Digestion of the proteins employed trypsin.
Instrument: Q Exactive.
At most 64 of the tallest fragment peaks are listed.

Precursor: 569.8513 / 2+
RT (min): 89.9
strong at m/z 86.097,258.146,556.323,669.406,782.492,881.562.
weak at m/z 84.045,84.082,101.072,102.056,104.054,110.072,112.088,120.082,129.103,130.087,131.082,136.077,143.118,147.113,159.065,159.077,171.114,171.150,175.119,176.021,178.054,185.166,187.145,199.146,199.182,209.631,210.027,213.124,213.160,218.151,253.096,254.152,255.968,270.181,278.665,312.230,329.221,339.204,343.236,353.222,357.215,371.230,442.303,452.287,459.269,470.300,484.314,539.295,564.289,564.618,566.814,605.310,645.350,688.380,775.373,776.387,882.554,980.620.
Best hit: SAVVLLPGLNR
Posterior probability: 99%
Molecular formula: C51H91N15O14 | Theoretical neutral mass: 1137.6870 Da | Share of listed intensity explained: 74% | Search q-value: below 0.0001 | Order not fixed by the main ion series: S1-A2, G8-N10
Labelled peaks:
  86.097 imm(L/I)
  112.088 imm(R-NH3)
  131.082 a2
  143.118 internal AV-CO
  159.077 b2
  171.114 internal AV
  171.150 internal VV-CO
  175.119 y1
  185.166 internal VL-CO
  199.146 internal VV
  213.160 internal VL
  258.146 b3
  270.181 internal AVV
  278.665 y5(2+)
  312.230 internal VVL
  329.221 a4
  339.204 b4-H2O
  357.215 b4
  442.303 a5
  452.287 b5-H2O
  459.269 y4
  470.300 b5
  539.295 y5-NH3
  556.323 y5
  669.406 y6
  782.492 y7
  881.562 y8
  980.620 y9